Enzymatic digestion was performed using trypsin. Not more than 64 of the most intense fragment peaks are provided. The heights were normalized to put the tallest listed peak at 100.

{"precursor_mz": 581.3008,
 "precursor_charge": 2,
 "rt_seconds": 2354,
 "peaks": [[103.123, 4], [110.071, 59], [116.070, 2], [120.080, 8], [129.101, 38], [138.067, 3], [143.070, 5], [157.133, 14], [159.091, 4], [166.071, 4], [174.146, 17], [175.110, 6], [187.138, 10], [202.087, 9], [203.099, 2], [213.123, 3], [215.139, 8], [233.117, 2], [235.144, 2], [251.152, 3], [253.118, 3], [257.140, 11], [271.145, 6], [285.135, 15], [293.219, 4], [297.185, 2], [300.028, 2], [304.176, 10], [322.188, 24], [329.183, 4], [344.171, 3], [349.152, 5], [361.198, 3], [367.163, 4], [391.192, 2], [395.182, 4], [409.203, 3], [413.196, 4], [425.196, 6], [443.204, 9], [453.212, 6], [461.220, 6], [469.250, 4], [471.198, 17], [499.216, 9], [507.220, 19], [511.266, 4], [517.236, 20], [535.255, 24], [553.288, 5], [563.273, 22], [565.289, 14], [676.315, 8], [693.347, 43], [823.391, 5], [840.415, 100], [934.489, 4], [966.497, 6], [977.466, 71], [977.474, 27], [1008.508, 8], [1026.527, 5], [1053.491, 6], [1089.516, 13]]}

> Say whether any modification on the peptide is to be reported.
No, there is none to report.

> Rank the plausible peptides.
AIHFQGFWR, probability 99%

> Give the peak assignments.
110.071 (imm(H)), 120.080 (imm(F)), 157.133 (a2), 159.091 (imm(W)), 251.152 (int(IH)), 257.140 (int(HF-CO)), 285.135 (int(HF)), 304.176 (b3-H2O), 322.188 (b3), 344.171 (y2-NH3), 361.198 (y2), 413.196 (int(HFQ)), 565.289 (y4), 676.315 (y5-NH3), 693.347 (y5), 823.391 (y6-NH3), 840.415 (y6), 977.474 (y7)

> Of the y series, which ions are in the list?
y2, y4, y5, y6 and y7.